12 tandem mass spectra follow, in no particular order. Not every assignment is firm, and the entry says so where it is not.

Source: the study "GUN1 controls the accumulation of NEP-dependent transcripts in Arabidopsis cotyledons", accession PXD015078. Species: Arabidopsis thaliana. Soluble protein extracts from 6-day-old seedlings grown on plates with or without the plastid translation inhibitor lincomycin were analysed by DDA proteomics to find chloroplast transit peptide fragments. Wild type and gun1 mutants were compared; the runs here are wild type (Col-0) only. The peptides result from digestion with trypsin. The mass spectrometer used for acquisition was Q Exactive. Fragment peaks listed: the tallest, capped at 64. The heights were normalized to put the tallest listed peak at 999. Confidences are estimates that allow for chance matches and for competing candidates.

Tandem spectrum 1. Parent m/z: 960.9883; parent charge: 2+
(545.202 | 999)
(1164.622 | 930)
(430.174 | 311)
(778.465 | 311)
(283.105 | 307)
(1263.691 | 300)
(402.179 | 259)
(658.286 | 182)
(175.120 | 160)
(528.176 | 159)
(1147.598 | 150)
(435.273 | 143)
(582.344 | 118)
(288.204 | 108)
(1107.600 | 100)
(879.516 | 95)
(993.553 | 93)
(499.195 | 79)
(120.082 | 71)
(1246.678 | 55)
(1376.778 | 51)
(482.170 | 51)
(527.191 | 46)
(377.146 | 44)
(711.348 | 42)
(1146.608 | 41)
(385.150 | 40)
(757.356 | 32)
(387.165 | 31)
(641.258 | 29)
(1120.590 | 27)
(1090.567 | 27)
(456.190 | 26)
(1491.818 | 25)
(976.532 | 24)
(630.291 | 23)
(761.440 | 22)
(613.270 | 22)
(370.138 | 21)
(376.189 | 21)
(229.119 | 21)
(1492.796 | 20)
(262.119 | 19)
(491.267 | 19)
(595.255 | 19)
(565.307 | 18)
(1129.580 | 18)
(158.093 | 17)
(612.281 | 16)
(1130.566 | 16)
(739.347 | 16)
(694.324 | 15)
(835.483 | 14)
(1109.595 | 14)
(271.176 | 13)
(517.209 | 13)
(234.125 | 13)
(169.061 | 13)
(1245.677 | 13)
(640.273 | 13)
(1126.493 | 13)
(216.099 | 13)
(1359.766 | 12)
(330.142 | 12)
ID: [Glu->pyro-Glu]-EGNFDLVGNNTPVFFIR
Conf.: 0.75
Runners-up: nothing close
What each peak is:
545.202  b5
1164.622  y10
430.174  b4
778.465  y6
283.105  b3
1263.691  y11
402.179  a4
658.286  b6
175.120  y1
528.176  b5-NH3
1147.598  y10-NH3
435.273  y3
582.344  y4
288.204  y2
1107.600  y9
879.516  y7
993.553  y8
120.082  Imm-F
1376.778  y12
527.191  b5-H2O
377.146  internal-NFD
1146.608  y10-H2O
757.356  b7
387.165  internal-GNNT
641.258  b6-NH3
1090.567  y9-NH3
976.532  y8-NH3
630.291  a6
761.440  y6-NH3
376.189  internal-FDL
229.119  internal-DL
262.119  internal-NF
491.267  internal-PVFF
158.093  y1-NH3
739.347  b7-H2O
271.176  y2-NH3
517.209  a5
234.125  internal-NF-CO
169.061  b2
1245.677  y11-H2O
640.273  b6-H2O
1126.493  b11-NH3
216.099  internal-NT
330.142  internal-NNT

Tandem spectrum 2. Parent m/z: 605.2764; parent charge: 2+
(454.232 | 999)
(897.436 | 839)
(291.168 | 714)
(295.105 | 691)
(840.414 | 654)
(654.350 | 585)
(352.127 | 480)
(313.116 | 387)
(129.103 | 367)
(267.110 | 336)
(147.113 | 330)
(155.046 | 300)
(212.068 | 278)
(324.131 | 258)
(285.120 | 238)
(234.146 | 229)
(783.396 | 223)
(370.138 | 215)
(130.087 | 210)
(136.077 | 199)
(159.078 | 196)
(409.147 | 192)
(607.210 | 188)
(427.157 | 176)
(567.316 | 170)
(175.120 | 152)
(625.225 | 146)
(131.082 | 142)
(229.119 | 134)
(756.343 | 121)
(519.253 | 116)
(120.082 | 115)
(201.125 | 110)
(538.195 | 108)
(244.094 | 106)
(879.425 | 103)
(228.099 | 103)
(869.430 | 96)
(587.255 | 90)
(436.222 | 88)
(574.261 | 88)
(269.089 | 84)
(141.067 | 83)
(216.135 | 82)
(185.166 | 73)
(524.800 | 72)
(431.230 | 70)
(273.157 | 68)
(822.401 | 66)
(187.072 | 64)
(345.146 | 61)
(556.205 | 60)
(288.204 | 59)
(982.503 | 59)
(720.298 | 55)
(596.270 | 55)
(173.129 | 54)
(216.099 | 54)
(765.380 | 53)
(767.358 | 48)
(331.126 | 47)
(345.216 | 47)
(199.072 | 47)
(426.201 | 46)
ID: GN[Ammonia-loss]GTGGESIYGSK
Conf.: 0.75
Runners-up: nothing close
What each peak is:
454.232  y4
897.436  y9
291.168  y3
295.105  b4-H2O
840.414  y8
654.350  y6
352.127  b5-H2O
313.116  b4
129.103  y1-H2O
147.113  y1
155.046  b2
212.068  b3
285.120  a4
234.146  y2
783.396  y7
370.138  b5
130.087  y1-NH3
136.077  Imm-Y
159.078  internal-GT
409.147  b6-H2O
427.157  b6
567.316  y5
625.225  b8-H2O
131.082  internal-GT-CO
519.253  y11-H2O^2
201.125  internal-SI
538.195  b7-H2O
244.094  internal-GGE
879.425  y9-H2O
436.222  y4-H2O
141.067  internal-GT-H2O
216.135  y2-H2O
273.157  y3-H2O
822.401  y8-H2O
187.072  internal-GE
556.205  b7
596.270  precursor-H2O^2
173.129  internal-SI-CO
216.099  internal-GTG
765.380  y7-H2O
331.126  internal-GGES

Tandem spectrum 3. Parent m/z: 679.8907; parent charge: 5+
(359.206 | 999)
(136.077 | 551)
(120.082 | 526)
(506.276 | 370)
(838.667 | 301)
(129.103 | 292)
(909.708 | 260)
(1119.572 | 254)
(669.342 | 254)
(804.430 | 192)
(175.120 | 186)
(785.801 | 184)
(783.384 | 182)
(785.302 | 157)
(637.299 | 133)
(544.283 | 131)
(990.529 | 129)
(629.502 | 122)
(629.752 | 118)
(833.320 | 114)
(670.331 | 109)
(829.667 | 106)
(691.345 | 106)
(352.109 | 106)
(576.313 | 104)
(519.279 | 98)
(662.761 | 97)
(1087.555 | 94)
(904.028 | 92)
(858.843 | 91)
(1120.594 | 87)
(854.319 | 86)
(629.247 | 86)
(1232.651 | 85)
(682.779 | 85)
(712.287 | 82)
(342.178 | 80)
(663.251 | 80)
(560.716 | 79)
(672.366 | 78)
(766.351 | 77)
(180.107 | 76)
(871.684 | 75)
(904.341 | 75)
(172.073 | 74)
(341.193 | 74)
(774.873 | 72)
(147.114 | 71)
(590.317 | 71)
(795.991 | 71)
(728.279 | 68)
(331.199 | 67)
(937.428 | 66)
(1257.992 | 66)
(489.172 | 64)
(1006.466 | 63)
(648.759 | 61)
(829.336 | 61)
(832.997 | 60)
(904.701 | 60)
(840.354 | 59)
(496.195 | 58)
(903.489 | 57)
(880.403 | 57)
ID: C[Pyro-carbamidomethyl]AHHNNHHEGFMNFMHRDEEVNYFPSR
Conf.: 0.70
Runners-up: nothing close
What each peak is:
359.206  y3
136.077  Imm-Y
120.082  Imm-F
506.276  y4
838.667  b20^3
909.708  b22^3
669.342  y5
175.120  y1
785.801  b13^2 M+1
783.384  y6
785.302  b13^2
352.109  b3
662.761  b11^2
858.843  b14^2
854.319  b7
342.178  y3-NH3
560.716  b9^2
766.351  y6-NH3
180.107  y3^2
871.684  b21^3
341.193  y3-H2O
774.873  y12^2
728.279  b12^2
489.172  b4
496.195  b8^2

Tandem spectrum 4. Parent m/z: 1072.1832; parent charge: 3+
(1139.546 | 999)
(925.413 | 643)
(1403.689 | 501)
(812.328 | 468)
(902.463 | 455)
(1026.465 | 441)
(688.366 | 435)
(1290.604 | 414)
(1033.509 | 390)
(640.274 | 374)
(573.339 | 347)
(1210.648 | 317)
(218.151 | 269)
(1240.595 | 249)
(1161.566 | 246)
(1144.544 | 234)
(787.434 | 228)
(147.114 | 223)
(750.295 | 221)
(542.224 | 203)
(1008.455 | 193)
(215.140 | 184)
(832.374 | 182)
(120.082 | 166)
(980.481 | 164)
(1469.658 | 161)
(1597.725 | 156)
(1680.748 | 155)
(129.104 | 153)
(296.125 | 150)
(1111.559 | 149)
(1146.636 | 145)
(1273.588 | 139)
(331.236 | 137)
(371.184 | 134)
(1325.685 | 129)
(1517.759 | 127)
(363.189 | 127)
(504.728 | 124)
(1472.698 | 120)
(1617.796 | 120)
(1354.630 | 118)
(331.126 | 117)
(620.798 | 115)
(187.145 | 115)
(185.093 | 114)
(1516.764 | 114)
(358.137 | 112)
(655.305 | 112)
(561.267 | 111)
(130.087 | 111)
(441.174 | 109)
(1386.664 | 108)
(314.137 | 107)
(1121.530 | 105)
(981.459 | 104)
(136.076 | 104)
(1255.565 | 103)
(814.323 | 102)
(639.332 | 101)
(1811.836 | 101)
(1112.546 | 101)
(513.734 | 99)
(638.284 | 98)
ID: M[Oxidation]LQGPD[Dehydrated]GDITITNDGATILEQMDVDNQIAK
Conf.: 0.55
Runners-up: M[Oxidation]LQGPDGD[Dehydrated]ITITNDGATILEQMDVDNQIAK (0.25)
The fragments leave the site open.
What each peak is under the best match:
1139.546  b11
925.413  b9
1403.689  y12
812.328  b8
902.463  y8
1026.465  b10
688.366  y6
1290.604  y11
1033.509  y9
640.274  b6
573.339  y5
218.151  y2
1240.595  b12
1161.566  y10
1144.544  y10-NH3
787.434  y7
147.114  y1
1008.455  b10-H2O
215.140  internal-IT
1469.658  b14
1597.725  b16
1680.748  b17-H2O
129.104  y1-H2O
1273.588  y11-NH3
331.236  y3
1517.759  y13 M+1
1354.630  b13
331.126  internal-TND
187.145  internal-IT-CO
1516.764  y13
358.137  internal-DNQ
130.087  y1-NH3
1386.664  y12-NH3
1121.530  b11-H2O

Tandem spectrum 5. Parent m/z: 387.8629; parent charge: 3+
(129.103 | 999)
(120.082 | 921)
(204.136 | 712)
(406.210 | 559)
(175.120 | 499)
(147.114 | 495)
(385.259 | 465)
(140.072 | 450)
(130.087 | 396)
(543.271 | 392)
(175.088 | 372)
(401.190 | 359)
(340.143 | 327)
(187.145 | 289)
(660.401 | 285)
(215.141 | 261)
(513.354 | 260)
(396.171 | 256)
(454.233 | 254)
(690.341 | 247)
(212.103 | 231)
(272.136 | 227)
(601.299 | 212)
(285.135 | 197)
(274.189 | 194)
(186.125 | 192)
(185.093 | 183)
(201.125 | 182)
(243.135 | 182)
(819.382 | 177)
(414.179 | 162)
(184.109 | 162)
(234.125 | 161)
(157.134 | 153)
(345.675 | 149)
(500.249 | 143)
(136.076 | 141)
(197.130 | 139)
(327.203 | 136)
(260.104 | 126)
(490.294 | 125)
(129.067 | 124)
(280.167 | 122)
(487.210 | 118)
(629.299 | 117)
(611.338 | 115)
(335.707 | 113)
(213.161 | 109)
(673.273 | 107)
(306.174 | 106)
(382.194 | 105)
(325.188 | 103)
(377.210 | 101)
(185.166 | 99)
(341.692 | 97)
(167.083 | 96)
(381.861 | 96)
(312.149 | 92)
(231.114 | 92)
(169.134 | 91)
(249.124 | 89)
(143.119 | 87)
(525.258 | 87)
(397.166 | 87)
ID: QTLEFHW[Oxidation]GK
Conf.: 0.90
Runners-up: nothing close
Chemical formula: C54H76N14O15; Calculated monoisotopic mass: 1160.5615 Da; Error: +4.7 ppm
What each peak is:
129.103  y1-H2O
120.082  Imm-F
204.136  y2
406.210  y3
147.114  y1
130.087  y1-NH3
543.271  y4
401.190  y6-H2O^2
396.171  internal-EFH-H2O
454.233  b4-H2O
690.341  y5
212.103  b2-H2O
272.136  y4^2
601.299  b5-H2O
186.125  y2-H2O
819.382  y6
414.179  internal-EFH
345.675  y5^2
487.210  internal-FHW[Oxidation]
382.194  precursor-NH3^3
325.188  b3-H2O
381.861  precursor-H2O^3
525.258  y4-H2O
397.166  internal-HW[Oxidation]G

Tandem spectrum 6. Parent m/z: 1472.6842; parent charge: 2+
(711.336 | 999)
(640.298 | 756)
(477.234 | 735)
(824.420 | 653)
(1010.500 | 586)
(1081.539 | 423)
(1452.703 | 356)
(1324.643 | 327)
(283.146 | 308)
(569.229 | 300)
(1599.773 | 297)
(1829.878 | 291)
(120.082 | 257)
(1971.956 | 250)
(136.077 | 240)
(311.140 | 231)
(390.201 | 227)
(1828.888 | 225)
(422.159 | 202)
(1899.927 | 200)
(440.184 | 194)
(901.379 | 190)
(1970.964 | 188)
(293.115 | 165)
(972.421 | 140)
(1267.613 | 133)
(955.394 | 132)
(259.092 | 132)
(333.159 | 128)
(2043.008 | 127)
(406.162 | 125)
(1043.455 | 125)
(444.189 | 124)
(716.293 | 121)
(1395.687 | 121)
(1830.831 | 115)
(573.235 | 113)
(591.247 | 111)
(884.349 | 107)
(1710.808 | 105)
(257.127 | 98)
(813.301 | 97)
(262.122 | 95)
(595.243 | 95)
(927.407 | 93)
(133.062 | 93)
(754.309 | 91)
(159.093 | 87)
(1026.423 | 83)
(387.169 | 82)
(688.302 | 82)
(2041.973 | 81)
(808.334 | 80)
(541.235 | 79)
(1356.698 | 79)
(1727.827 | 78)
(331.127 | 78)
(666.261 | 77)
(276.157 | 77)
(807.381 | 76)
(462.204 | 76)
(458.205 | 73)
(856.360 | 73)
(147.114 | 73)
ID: FYEEFNAAAATQFGAGWAWLAYSNEK picked at isotope +2
Conf.: 0.99
Runners-up: nothing close
Chemical formula: C139H184N32O40; Calculated monoisotopic mass: 2941.3348 Da
What each peak is:
711.336  y6
640.298  y5
477.234  y4
824.420  y7
1010.500  y8
1081.539  y9
1452.703  y13
1324.643  y11
283.146  a2
569.229  b4
1599.773  y14
1829.878  y16 M+1
120.082  Imm-F
1971.956  y18 M+1
136.077  Imm-Y
311.140  b2
390.201  y3
1828.888  y16
422.159  internal-YEE
1899.927  y17
440.184  b3
901.379  b7
1970.964  y18
293.115  internal-YE
972.421  b8
1267.613  y10
955.394  b8-NH3
259.092  internal-EE
333.159  internal-FNA
406.162  internal-EEF
1043.455  b9
716.293  b5
1395.687  y12
884.349  b7-NH3
1710.808  y15-NH3
257.127  internal-NAA
262.122  internal-FN
159.093  Imm-W
1026.423  b9-NH3
688.302  a5
2041.973  y19
541.235  a4
1727.827  y15
331.127  internal-SNE
276.157  y2
462.204  internal-EFNA
147.114  y1

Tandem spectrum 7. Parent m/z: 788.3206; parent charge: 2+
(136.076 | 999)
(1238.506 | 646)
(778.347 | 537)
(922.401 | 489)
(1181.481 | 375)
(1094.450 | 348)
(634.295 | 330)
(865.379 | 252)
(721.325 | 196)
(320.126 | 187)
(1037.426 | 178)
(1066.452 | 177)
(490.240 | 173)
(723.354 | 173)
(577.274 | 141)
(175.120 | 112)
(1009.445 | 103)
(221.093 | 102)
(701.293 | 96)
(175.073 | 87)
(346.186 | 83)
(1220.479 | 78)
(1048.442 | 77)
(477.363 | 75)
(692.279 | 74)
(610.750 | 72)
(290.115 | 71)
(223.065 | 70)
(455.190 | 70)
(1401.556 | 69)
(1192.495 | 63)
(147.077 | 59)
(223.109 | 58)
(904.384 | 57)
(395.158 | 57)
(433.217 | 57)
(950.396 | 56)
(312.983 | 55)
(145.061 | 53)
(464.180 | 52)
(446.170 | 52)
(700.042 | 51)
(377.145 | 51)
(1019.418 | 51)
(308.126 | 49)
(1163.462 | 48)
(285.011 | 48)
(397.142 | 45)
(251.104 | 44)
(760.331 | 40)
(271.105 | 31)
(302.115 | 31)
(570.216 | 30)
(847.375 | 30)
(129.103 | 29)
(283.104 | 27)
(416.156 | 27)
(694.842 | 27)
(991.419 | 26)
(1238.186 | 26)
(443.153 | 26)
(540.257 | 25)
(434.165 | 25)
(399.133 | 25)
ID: SSYGSGS[Formyl]GSGSGSGSGNR
Conf.: 0.85
Runners-up: nothing close
Chemical formula: C58H90N22O30; Calculated monoisotopic mass: 1574.6193 Da; Error: +4.6 ppm
What each peak is:
136.076  Imm-Y
1238.506  y15
778.347  y9
922.401  y11
1181.481  y14
1094.450  y13
634.295  y7
865.379  y10
721.325  y8
320.126  b3-H2O
1037.426  y12
490.240  y5
577.274  y6
175.120  y1
221.093  internal-YG
701.293  y16^2
175.073  b2
346.186  y3
692.279  y16-H2O^2
610.750  y15-H2O^2
290.115  internal-SYG-H2O
1401.556  y16
147.077  a2
223.109  internal-SY-CO
904.384  y11-H2O
395.158  b4
433.217  y4
145.061  internal-GS
464.180  b5-H2O
377.145  b4-H2O
1019.418  y12-H2O
308.126  internal-SYG
1163.462  y14-H2O
251.104  internal-SY
760.331  y9-H2O
847.375  y10-H2O

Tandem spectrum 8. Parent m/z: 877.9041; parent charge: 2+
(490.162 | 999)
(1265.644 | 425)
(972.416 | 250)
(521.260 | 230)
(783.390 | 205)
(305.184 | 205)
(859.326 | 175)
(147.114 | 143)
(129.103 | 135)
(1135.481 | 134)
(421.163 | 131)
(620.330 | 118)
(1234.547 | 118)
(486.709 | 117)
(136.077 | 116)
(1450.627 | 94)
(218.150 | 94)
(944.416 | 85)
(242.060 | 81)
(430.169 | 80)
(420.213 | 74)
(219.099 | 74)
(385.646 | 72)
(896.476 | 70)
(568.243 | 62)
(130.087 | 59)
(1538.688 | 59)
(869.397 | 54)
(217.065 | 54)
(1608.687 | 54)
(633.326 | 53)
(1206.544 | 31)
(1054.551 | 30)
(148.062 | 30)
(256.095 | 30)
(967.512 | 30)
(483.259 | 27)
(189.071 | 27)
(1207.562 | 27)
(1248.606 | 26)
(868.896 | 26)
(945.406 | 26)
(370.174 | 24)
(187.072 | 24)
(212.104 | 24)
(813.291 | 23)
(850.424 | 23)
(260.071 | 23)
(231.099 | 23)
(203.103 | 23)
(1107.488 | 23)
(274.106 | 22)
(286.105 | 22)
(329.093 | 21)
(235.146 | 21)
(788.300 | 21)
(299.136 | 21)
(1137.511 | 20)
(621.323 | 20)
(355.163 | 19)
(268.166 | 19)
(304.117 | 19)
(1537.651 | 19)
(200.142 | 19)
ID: M[Oxidation]S[Dehydrated]ASDPNSAIYVTDSAK
Conf.: 0.45
Runners-up: M[Oxidation]SASD[Dehydrated]PNSAIYVTDSAK (0.25); M[Oxidation]SAS[Dehydrated]DPNSAIYVTDSAK (0.20)
The fragments leave the site open.
What each peak is under the best match:
490.162  b5
1265.644  y12
972.416  b10
521.260  y5
783.390  y7
305.184  y3
859.326  b9
147.114  y1
129.103  y1-H2O
1135.481  b11
620.330  y6
1234.547  b12
136.077  Imm-Y
1450.627  b14
218.150  y2
944.416  a10
420.213  y4
896.476  y8
130.087  y1-NH3
869.397  precursor-NH3^2
217.065  b2
1608.687  b16
633.326  y12^2
1054.551  y10
256.095  internal-ASD-H2O
967.512  y9
483.259  internal-PNSAI
189.071  a2
1248.606  y12-NH3
868.896  precursor-H2O^2
370.174  internal-PNSA
212.104  internal-PN
1107.488  a11
274.106  internal-ASD
286.105  internal-TDS-H2O
788.300  b8
299.136  internal-PNS
304.117  internal-TDS
1537.651  b15
200.142  y2-H2O

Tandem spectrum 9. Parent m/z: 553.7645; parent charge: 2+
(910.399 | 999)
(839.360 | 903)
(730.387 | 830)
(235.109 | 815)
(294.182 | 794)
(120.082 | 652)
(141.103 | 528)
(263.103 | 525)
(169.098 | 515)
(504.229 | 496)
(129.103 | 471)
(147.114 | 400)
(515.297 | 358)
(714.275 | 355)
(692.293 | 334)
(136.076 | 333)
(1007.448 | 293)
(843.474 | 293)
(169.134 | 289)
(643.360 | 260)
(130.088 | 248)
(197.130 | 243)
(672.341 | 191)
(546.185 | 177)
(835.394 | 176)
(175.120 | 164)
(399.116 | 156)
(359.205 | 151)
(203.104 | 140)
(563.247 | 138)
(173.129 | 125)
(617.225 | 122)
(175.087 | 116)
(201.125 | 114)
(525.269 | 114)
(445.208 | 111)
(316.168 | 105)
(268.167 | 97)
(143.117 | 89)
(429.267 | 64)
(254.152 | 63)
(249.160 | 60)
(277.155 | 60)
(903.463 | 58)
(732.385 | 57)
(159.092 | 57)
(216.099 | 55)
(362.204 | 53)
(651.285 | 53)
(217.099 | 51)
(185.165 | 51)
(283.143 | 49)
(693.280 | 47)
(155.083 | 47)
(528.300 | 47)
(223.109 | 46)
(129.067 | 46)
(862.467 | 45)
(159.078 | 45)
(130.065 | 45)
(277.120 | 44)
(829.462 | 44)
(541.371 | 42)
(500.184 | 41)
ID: VPAFED[Dehydrated]GDFK
Conf.: 0.45
Runners-up: VPAFEDGD[Dehydrated]FK (0.45)
The fragments leave the site open.
What each peak is under the best match:
910.399  y8
839.360  y7
235.109  internal-DF-CO
294.182  y2
120.082  Imm-F
141.103  internal-PA-CO
263.103  internal-DF
169.098  internal-PA
504.229  y9^2
129.103  y1-H2O
147.114  y1
692.293  y6
1007.448  y9
169.134  a2
130.088  y1-NH3
197.130  b2
399.116  internal-ED[Dehydrated]GD
563.247  y5
445.208  internal-PAFE
316.168  internal-PAF
268.167  b3
277.155  y2-NH3
277.120  internal-FE

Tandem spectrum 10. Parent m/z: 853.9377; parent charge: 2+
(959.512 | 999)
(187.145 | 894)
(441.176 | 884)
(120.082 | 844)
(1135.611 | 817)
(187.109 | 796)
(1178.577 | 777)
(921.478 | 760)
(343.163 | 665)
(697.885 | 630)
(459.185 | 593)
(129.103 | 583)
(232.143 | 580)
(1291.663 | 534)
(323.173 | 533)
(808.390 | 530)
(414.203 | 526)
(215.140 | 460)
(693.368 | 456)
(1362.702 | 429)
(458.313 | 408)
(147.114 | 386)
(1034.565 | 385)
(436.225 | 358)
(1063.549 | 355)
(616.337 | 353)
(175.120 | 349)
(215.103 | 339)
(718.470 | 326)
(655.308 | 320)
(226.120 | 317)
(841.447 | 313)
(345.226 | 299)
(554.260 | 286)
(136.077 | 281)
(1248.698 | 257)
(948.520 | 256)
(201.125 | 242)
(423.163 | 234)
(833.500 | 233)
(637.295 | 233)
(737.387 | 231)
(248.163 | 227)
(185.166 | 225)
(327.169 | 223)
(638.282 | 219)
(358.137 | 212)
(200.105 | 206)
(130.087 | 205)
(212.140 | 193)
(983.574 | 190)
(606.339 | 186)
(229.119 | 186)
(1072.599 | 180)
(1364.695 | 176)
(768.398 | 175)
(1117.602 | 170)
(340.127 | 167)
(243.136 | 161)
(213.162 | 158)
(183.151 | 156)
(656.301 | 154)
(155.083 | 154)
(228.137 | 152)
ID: [Formyl]-TNNTLTIIDSGIGMTK
Conf.: 0.60
Runners-up: T[Formyl]NNTLTIIDSGIGMTK (0.25)
The fragments leave the site open.
What each peak is under the best match:
441.176  b4-H2O
1135.611  y11
921.478  y9
459.185  b4
129.103  y1-H2O
808.390  y8
693.368  y7
147.114  y1
1034.565  y10
436.225  y4
616.337  y12-NH3^2
655.308  b6-H2O
554.260  b5-H2O
1248.698  y12
248.163  y2
358.137  b3
130.087  y1-NH3
606.339  y6
768.398  b7-H2O
1117.602  y11-H2O
340.127  b3-H2O
656.301  b6-NH3
228.137  internal-GIG

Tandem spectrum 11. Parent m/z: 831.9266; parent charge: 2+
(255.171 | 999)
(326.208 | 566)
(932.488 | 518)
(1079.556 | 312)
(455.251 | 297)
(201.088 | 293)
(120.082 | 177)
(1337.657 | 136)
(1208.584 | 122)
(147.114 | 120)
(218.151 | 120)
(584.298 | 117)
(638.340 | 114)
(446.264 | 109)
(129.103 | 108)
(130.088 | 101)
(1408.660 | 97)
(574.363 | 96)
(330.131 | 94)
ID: [Formyl]-ILAEEFGWDKDLAK
Conf.: 0.90
Runners-up: nothing close
Chemical formula: C77H115N17O24; Calculated monoisotopic mass: 1661.8301 Da; Error: +5.1 ppm
What each peak is:
255.171  b2
326.208  b3
932.488  y8
1079.556  y9
455.251  b4
201.088  internal-AE
120.082  Imm-F
1337.657  y11
1208.584  y10
147.114  y1
218.151  y2
584.298  b5
446.264  y4
129.103  y1-H2O
130.088  y1-NH3
1408.660  y12
574.363  y5
330.131  internal-AEE

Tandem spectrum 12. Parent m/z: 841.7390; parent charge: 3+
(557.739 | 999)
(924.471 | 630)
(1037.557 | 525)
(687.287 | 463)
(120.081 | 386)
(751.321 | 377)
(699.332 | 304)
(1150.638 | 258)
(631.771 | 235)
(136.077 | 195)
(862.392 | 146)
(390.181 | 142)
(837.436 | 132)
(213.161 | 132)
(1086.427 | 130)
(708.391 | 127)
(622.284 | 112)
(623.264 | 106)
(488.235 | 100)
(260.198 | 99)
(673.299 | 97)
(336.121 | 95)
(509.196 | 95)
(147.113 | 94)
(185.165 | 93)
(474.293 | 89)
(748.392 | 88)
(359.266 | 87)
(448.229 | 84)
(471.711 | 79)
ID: M[Oxidation]VHNGIE[Dehydrated]YGDMQLISEAYDVLK
Conf.: 0.70
Runners-up: M[Oxidation]VHNGIEYGD[Dehydrated]MQLISEAYDVLK (0.05)
The fragments leave the site open.
What each peak is under the best match:
557.739  b10^2
924.471  y8
1037.557  y9
687.287  b12^2
1150.638  y10
136.077  Imm-Y
390.181  b7^2
837.436  y7
213.161  internal-VL
708.391  y6
623.264  b11^2
260.198  y2
336.121  internal-YGD
147.113  y1
185.165  internal-VL-CO
474.293  y4
359.266  y3
471.711  b8^2